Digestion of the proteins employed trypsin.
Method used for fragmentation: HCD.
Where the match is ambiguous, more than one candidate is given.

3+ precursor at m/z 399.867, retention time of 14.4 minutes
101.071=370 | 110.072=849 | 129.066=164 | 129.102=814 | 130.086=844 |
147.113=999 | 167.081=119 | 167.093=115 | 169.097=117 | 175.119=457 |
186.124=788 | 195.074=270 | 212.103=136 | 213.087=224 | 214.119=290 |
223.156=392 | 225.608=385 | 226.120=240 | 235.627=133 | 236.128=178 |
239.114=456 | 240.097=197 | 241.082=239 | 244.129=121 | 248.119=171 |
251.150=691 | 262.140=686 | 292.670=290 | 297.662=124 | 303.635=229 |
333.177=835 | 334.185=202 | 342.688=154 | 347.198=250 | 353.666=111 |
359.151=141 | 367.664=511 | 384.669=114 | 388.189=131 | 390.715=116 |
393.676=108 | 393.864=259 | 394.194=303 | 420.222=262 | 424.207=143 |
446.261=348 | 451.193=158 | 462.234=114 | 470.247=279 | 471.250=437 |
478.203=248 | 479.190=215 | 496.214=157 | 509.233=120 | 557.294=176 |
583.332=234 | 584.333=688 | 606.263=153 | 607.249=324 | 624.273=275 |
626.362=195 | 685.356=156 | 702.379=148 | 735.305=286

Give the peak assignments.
{"y1 +K": 147.113, "y2 +D": 262.140, "y3 +A": 333.177, "y3^2": 167.093, "y4 +L": 446.261, "y6 +QQ": 702.379, "y7^2 +H": 420.222, "b4": 496.214, "b5 +Q": 624.273, "y1-H2O": 129.102, "y1-NH3": 130.086, "y2-H2O": 244.129, "y5-NH3": 557.294, "y6-NH3": 685.356, "y6-H2O^2": 342.688, "y8-NH3^2": 462.234, "b2-H2O": 240.097, "b2-NH3": 241.082, "b4-H2O": 478.203, "b4-NH3": 479.190, "b5-H2O": 606.263, "b5-NH3": 607.249, "b5-H2O^2": 303.635, "b6-NH3": 735.305, "b6-H2O^2": 367.664, "b7-H2O^2": 424.207, "a1": 101.071, "p-H2O^3": 393.864, "p-NH3^3": 394.194, "int TH": 239.114, "imm. H": 110.072}

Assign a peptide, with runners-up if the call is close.
#1 QETHQQLADK 99%

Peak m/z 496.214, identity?
The ion at m/z 496.214 is b4, corresponding to the first 4 residues (QETH), charge 1+.

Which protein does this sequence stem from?
Small ribosomal subunit protein uS5m (MRPS5, P82675), residues 356 to 365.